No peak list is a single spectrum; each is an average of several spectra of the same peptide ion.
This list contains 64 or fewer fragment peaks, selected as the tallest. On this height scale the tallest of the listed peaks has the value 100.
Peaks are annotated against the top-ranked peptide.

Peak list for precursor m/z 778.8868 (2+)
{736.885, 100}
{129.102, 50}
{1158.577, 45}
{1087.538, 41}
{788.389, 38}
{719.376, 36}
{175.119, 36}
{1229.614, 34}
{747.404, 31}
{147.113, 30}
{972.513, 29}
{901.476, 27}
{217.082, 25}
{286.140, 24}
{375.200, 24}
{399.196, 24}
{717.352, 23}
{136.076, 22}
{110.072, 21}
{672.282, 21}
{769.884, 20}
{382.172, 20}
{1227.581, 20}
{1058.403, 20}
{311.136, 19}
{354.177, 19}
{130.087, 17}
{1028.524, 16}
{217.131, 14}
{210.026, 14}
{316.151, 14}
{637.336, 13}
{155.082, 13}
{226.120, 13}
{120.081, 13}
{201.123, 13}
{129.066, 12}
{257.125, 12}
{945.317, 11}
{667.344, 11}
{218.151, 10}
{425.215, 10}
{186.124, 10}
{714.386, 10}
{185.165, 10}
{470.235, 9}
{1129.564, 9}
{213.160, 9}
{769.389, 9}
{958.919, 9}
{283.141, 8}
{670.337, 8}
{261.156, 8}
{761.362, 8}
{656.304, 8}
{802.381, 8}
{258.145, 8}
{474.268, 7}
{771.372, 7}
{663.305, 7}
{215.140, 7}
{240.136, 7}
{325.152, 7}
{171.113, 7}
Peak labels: {"y_1+ +K": 147.113, "y_2+ +N": 261.156, "y_3+ +N": 375.200, "y_4+ +V": 474.268, "y_6+ +S(fo)Q": 717.352, "y_7+ +A": 788.389, "y_8+ +L": 901.476, "y_9+ +A": 972.513, "y_10+ +D": 1087.538, "y_11+ +A": 1158.577, "y_12+ +A": 1229.614, "b_2+ +AG": 129.066, "b_5+ +AQA": 399.196, "b_6+ +A": 470.235, "b_8+ +DA": 656.304, "b_9+ +L": 769.389, "y_1-H2O+": 129.102, "y_1-NH3+": 130.087, "y_7-NH3+": 771.372, "y_13-H2O++": 670.337, "b_4-NH3+": 311.136, "b_5-NH3+": 382.172, "parent-H2O++": 769.884, "internal-GAQ": 257.125}
Candidates:
- AGAQAADALAS(fo)QVNNK, confident, 99%
Modified residues: formylation on S11 | Molecular formula: C63H105N21O25 | Monoisotopic mass: 1555.7590 Da | Bonds covered: 12 of 15

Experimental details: This sample is of Escherichia coli origin. MS/MS fragmentation: HCD.